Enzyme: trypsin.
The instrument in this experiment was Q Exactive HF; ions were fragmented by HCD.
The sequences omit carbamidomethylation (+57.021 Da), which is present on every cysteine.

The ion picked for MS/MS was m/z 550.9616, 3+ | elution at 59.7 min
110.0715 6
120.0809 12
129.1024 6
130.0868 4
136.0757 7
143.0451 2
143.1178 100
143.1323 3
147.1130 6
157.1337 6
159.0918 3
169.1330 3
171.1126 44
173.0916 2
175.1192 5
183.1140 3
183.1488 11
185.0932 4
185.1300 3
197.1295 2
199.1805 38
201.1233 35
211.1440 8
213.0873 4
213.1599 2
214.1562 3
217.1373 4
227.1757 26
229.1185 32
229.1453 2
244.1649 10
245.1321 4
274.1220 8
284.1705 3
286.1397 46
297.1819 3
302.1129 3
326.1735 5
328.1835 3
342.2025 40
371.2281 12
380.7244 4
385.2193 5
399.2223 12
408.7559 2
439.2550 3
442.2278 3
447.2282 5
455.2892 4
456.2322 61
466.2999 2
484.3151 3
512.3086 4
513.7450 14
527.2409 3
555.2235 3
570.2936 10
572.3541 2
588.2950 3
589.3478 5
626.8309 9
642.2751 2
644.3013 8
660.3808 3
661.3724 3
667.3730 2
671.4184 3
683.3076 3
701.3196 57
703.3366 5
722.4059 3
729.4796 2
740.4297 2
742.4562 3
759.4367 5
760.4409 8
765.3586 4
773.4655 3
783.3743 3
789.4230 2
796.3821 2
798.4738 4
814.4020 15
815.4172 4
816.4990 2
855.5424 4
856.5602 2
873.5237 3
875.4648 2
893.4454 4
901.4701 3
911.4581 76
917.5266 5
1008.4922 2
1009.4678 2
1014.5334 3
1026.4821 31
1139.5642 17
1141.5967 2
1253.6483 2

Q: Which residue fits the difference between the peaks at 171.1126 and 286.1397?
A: Here the gap is 115.0271, a match for aspartate (D) with its residue mass of 115.0269.

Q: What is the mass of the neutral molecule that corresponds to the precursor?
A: Using (m/z − 1.00728) × 3, the mass is 1649.863 Da.

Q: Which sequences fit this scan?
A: GLDIILDPLGGSDTHK
ID confidence: near certain, 99%

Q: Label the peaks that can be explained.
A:
110.0715	imm(H)
129.1024	y1-H2O
130.0868	y1-NH3
143.1178	a2
147.1130	y1
171.1126	b2
183.1488	internal PL-CO
185.0932	internal DP-CO
199.1805	internal II-CO
201.1233	internal LD-CO
211.1440	internal PL
213.0873	internal DP
227.1757	internal II
229.1185	internal LD
284.1705	y2
286.1397	b3
326.1735	internal LDP
342.2025	internal LDI
371.2281	a4
385.2193	y3
399.2223	b4
439.2550	internal ILDP
447.2282	y9-H2O++
455.2892	internal LDII
456.2322	y9++
484.3151	a5
512.3086	b5
513.7450	y10++
570.2936	y11++
626.8309	y12++
644.3013	y6
683.3076	y7-H2O
701.3196	y7
722.4059	b7-H2O
814.4020	y8
893.4454	y9-H2O
911.4581	y9
1009.4678	y10-NH3
1026.4821	y10
1139.5642	y11

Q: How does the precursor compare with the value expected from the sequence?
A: The theoretical value, m/z 550.9614, yields a relative error of +0.3 ppm.